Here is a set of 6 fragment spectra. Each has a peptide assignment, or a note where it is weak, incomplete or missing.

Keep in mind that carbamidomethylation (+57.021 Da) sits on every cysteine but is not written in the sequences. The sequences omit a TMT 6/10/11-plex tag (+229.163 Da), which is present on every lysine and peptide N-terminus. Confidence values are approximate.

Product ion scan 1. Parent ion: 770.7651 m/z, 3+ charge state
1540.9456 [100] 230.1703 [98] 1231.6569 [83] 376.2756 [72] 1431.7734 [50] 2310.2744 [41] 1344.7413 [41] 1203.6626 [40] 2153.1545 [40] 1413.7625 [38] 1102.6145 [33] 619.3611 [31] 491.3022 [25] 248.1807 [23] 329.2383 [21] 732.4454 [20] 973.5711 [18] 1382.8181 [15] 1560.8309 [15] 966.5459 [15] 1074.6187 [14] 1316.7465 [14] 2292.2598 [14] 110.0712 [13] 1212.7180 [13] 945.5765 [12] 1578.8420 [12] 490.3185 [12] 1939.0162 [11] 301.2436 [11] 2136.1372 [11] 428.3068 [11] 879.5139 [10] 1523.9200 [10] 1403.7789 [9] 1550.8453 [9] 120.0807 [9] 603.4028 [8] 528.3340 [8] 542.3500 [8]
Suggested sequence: EKQEEELSFLQDK
Match probability: 99%
Elemental formula: C94[13C]12H171N20[15N]3O33
Explained intensity: 68%
Assigned peaks: {"whole tag": 230.1703, "b6": 1231.6569, "y1": 376.2756, "b8": 1431.7734, "prec": 2310.2744, "b7": 1344.7413, "a6": 1203.6626, "b8-H2O": 1413.7625, "b5": 1102.6145, "y3": 619.3611, "y2": 491.3022, "y4": 732.4454, "b4": 973.5711, "b9-H2O": 1560.8309, "y6": 966.5459, "a5": 1074.6187, "a7": 1316.7465, "a4": 945.5765, "b9": 1578.8420, "y5": 879.5139, "a8": 1403.7789, "a9": 1550.8453, "immonium F": 120.0807}

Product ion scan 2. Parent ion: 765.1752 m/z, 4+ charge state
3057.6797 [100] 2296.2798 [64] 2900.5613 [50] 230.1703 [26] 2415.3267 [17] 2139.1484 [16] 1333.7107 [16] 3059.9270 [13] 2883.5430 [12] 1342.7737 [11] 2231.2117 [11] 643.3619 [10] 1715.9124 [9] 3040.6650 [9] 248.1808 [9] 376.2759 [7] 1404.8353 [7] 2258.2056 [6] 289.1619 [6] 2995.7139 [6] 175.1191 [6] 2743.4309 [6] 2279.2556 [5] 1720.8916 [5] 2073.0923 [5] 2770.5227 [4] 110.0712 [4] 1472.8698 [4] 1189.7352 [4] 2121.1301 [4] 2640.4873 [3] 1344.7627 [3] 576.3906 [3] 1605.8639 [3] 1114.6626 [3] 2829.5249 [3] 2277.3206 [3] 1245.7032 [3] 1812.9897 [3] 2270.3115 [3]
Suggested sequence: GAAVDGGKLDVGNAEVKLEEENR
Match probability: 90%
Elemental formula: C122[13C]12H224N33[15N]3O44
Explained intensity: 41%
Assigned peaks: {"prec": 3057.6797, "whole tag": 230.1703, "y18": 2415.3267, "b10": 1342.7737, "b5": 643.3619, "y13": 1715.9124, "y2": 289.1619, "y1": 175.1191, "b20": 2640.4873, "b8": 1114.6626, "y8": 1245.7032, "b15": 1812.9897}

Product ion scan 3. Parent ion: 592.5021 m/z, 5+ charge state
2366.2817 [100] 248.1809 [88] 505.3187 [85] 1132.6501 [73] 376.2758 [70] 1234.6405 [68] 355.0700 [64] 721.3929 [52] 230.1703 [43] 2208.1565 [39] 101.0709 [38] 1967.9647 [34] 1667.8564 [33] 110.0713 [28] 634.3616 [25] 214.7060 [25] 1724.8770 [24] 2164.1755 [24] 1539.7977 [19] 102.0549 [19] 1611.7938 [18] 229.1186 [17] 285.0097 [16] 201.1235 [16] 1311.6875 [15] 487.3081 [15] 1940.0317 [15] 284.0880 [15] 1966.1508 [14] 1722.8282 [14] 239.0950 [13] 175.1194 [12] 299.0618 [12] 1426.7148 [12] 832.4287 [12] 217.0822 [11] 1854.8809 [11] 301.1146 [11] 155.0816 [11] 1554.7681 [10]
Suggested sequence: LDQGNLHTSVSSAQGQDAAQSEEK
Match probability: 90%
Elemental formula: C116[13C]8H202N34[15N]2O47
Explained intensity: 42%
Assigned peaks: {"y2": 505.3187, "y1": 376.2758, "y4": 721.3929, "whole tag": 230.1703, "immonium Q": 101.0709, "b17": 1967.9647, "b14": 1667.8564, "immonium H": 110.0713, "y3": 634.3616, "b15": 1724.8770, "b13": 1539.7977, "immonium E": 102.0549, "y2-H2O": 487.3081, "y5-NH3": 832.4287, "internal DQG": 301.1146}

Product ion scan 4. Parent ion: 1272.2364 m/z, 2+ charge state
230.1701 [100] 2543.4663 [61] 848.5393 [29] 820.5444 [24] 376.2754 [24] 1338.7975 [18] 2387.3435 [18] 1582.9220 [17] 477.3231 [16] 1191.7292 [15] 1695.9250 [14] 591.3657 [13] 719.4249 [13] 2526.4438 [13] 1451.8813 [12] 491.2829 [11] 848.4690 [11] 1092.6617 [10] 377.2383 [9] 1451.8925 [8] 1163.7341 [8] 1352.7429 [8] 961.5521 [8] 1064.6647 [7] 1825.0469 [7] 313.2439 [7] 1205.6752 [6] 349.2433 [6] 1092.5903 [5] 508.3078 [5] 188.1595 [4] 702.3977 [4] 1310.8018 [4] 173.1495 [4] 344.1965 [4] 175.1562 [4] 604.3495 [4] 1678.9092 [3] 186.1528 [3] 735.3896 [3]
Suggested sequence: FNKPFVFLMIEQNTK
Match probability: 99%
Elemental formula: C112[13C]12H194N23[15N]3O28S
Explained intensity: 88%
Assigned peaks: {"whole tag": 230.1701, "prec": 2543.4663, "b3": 848.5393, "a3": 820.5444, "y1": 376.2754, "b7": 1338.7975, "b9": 1582.9220, "y2": 477.3231, "b6": 1191.7292, "y12": 1695.9250, "y3": 591.3657, "y4": 719.4249, "b8": 1451.8813, "b2": 491.2829, "y5": 848.4690, "b5": 1092.6617, "b1": 377.2383, "a6": 1163.7341, "y9": 1352.7429, "y6": 961.5521, "a5": 1064.6647, "b11": 1825.0469, "y8": 1205.6752, "a1": 349.2433, "y7": 1092.5903, "y4-NH3": 702.3977, "a7": 1310.8018, "internal PFV": 344.1965, "internal PFVFL": 604.3495, "y12-NH3": 1678.9092, "internal PFVFLM": 735.3896}

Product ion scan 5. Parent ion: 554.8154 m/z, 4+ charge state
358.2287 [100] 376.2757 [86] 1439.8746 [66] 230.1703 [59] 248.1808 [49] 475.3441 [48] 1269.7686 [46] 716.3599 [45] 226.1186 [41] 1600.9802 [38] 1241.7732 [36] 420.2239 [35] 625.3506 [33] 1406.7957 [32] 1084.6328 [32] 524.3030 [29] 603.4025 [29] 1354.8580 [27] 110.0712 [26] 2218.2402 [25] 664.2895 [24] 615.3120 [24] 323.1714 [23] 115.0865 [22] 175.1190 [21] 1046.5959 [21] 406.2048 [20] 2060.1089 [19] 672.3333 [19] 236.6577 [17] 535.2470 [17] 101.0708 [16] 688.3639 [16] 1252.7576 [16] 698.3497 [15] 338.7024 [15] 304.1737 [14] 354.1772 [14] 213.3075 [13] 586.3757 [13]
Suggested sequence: KRVEGPGSLGLEESGSR
Match probability: 90%
Elemental formula: C88[13C]8H164N26[15N]2O31
Explained intensity: 23%
Assigned peaks: {"b10": 1439.8746, "whole tag": 230.1703, "b8": 1269.7686, "a8": 1241.7732, "y6": 664.2895, "y1": 175.1190, "y4": 406.2048, "y5": 535.2470}

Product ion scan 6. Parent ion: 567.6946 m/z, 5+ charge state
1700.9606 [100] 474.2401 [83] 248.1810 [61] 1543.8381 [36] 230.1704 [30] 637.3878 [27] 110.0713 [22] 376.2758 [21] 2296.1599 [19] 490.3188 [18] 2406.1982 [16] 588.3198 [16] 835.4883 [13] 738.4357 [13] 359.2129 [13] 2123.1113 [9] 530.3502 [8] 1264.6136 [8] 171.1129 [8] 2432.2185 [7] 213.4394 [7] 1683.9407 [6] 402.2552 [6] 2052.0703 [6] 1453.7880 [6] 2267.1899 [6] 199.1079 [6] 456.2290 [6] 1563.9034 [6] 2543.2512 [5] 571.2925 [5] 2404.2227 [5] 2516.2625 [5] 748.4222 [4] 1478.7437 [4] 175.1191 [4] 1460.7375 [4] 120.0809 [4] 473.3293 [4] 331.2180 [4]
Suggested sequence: SHTSEGAHLDITPNSGAAGNSAGPK
Match probability: 60%
Assigned peaks: {"whole tag": 230.1704, "immonium H": 110.0713, "y1": 376.2758, "y3": 530.3502, "b10": 1264.6136, "b12": 1478.7437, "b12-H2O": 1460.7375, "y2": 473.3293}

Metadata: The biological material was derived from Homo sapiens. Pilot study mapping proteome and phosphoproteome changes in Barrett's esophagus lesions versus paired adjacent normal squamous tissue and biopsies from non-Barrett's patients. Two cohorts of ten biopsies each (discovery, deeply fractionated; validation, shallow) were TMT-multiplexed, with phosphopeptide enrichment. The peptides result from digestion with trypsin. Acquired on Q Exactive HF-X. The software merged each recognised isotope cluster into one peak at charge 1.